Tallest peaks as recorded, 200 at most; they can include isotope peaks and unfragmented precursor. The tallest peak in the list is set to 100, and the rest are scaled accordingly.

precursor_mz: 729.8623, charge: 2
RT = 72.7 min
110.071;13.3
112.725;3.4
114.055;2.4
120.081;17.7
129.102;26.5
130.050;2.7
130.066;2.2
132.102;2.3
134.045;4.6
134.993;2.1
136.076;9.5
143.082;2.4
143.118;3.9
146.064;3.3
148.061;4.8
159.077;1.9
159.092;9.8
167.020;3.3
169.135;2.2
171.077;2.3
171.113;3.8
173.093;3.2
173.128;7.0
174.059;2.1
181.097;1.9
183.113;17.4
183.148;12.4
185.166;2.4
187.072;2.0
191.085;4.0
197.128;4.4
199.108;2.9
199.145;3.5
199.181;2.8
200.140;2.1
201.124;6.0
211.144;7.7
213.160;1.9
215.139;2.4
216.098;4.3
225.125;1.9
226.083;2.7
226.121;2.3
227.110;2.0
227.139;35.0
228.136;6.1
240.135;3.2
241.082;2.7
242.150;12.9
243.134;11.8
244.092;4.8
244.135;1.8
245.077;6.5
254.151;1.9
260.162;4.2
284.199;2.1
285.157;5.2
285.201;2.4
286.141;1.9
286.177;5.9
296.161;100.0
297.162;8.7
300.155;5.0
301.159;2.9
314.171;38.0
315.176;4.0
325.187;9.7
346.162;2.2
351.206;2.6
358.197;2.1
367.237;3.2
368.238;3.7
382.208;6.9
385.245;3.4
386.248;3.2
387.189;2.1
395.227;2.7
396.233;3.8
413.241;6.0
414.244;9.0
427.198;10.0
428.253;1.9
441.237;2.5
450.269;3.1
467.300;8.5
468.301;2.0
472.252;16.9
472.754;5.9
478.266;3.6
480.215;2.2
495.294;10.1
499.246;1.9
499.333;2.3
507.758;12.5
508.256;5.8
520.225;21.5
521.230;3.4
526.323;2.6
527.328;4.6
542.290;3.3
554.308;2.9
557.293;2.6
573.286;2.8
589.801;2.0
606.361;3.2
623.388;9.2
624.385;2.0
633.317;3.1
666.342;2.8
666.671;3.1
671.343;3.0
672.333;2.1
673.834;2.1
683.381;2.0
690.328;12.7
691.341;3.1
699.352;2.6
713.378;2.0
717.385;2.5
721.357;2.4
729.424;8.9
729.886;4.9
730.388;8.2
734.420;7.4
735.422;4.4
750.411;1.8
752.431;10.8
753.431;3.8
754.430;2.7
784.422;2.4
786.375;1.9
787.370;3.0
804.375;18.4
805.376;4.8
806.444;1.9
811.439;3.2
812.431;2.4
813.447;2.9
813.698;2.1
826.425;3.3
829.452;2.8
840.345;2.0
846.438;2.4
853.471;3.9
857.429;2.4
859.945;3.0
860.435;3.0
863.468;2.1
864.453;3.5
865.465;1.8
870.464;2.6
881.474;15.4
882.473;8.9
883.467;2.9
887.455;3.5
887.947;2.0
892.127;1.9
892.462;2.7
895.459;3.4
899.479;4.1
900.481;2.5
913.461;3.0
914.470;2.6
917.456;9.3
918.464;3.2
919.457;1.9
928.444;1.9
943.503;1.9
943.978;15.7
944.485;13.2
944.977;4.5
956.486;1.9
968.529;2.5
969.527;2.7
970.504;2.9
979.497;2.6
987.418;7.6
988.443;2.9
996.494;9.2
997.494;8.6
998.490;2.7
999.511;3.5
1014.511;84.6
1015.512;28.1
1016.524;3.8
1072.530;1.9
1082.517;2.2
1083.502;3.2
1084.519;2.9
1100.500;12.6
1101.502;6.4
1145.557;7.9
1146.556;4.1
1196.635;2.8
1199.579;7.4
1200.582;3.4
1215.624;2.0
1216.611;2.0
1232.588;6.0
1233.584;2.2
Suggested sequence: [Acetyl]-ALSMPLNGLKEED
Confidence in the match: 99%
PTMs: acetylation on the N-terminus
Formula: C62H103N15O23S
Monoisotopic mass: 1457.7072 Da
Matched intensity: 48%
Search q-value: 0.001
Protein: Chloride intracellular channel protein 4 (CLIC4, Q9Y696)
Precursor neutral mass: 1457.710 Da
Stretches of unproven order: G8-L9, K10-E11
Annotated peaks:
y1: 134.05
y4: 520.23
y6: 690.33
y7: 804.38
y8: 917.46
y9: 1014.51
y9++: 507.76
y10: 1145.56
y11: 1232.59
b1: 114.06
b2: 227.14
b3: 314.17
b11: 1196.64
y2-H2O: 245.08
y9-H2O: 996.49
y9-NH3++: 499.25
b3-H2O: 296.16
b4-H2O: 427.20
a2: 199.15
a3: 286.18
internal GL-CO: 143.12
internal GL: 171.11
internal LS-CO: 173.13
internal LS-H2O: 183.11
internal PL-CO: 183.15
internal LN-CO: 200.14
internal LS: 201.12
internal PL: 211.14
internal LN: 228.14
internal LNG: 285.16
internal PLN: 325.19
internal PLNG: 382.21
internal KEE: 387.19
internal GLKE: 428.25
internal PLNGL: 495.29
internal PLNGLK: 623.39
b3-H2O isotope: 297.16
b3 isotope: 315.18
y9++ isotope: 508.26
y4 isotope: 521.23
y7 isotope: 805.38
y8 isotope: 918.46
y9-H2O isotope: 997.49
y9-H2O 2nd isotope: 998.49
y9 isotope: 1015.51
y9 2nd isotope: 1016.52
y10 isotope: 1146.56
y11 isotope: 1233.58

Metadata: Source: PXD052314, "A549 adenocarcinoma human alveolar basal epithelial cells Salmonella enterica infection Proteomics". Species listed for the study: Escherichia coli and Homo sapiens. The sample: strain: A549; material: cells. Protease digestion: not performed. Fragment spectra were generated by HCD and measured on Orbitrap Exploris 480.